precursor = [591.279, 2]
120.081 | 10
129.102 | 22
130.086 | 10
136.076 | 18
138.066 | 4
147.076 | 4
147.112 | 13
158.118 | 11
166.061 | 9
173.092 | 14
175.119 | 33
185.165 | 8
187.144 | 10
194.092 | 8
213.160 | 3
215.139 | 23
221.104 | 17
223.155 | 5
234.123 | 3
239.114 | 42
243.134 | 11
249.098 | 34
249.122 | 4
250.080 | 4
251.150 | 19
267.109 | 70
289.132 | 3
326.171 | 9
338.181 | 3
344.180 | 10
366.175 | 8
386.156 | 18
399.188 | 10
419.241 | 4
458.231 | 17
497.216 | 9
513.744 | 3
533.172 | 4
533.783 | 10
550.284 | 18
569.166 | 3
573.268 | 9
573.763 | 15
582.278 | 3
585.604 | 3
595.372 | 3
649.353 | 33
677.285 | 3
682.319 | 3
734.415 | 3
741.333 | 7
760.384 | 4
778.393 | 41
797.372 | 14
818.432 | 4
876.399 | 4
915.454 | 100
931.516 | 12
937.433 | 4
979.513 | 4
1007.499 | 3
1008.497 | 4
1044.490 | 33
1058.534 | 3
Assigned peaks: y1+ = 175.119 | y3+ = 419.241 | y4+ = 550.284 | y5+ = 649.353 | y6+ = 778.393 | y7+ = 915.454 | y7++ = 458.231 | y8+ = 1044.490 | b2+ = 267.109 | b7+ = 876.399 | y2-NH3+ = 289.132 | y8-H2O++ = 513.744 | b2-H2O+ = 249.098 | b3-H2O+ = 386.156 | a2+ = 239.114 | prec-H2O++ = 582.278 | HQ[+0.9840]V internal = 366.175 | HQ[+0.9840]VM internal = 497.216
Matches:
* HEHQ[+0.9840]VMLMR, 99%
Modifications: deamidation on Q4
Theoretical neutral mass: 1180.5481 Da
Cleavages seen: 8 of 8
Taxon: Homo sapiens
Observed mass: 1180.543 Da

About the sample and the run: Sample origin: Homo sapiens. For digestion, trypsin was used. Fragment ions were generated by HCD.